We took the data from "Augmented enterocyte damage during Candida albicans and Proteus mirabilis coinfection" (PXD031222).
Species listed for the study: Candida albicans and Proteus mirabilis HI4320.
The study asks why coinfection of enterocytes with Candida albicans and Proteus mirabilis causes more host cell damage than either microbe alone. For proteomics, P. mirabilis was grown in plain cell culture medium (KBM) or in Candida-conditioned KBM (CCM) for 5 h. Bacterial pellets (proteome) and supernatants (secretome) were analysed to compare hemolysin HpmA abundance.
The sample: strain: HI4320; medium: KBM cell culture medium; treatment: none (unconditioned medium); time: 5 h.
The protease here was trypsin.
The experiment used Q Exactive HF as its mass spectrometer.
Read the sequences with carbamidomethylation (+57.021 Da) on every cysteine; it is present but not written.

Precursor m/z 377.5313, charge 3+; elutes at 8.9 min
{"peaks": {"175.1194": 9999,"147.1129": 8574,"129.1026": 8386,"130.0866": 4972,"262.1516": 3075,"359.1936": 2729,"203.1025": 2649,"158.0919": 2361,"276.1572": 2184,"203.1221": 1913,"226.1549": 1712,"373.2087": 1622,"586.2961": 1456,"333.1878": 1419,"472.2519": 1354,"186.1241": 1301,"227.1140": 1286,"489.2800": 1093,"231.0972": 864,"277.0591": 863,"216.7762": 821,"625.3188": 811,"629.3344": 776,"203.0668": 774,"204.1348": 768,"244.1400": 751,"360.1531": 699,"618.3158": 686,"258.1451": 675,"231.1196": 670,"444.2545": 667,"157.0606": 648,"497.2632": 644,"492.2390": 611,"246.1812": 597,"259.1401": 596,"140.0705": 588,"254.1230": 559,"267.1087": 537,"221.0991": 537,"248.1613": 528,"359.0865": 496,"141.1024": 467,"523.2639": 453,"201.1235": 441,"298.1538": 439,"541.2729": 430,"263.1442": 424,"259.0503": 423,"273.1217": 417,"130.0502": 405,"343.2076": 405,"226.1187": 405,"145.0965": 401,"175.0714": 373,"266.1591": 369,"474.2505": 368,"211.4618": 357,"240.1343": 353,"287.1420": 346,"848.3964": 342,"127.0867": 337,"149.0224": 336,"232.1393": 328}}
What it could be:
1. SRVENATPKE [fairly high]
PTMs: none; Molecular formula: C46H79N15O18; Monoisotopic mass: 1129.5728 Da; Precursor error: -0.6 ppm; Bonds covered: 7 of 9; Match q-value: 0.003; Organism: Proteus mirabilis; Stretches of unproven order: S1-R2, K9-E10
Annotated peaks:
276.1572 y2
373.2087 y3
474.2505 y4
244.1400 b2
343.2076 b3
472.2519 b4
586.2961 b5
130.0502 y1-H2O
258.1451 y2-H2O
227.1140 b2-NH3
444.2545 a4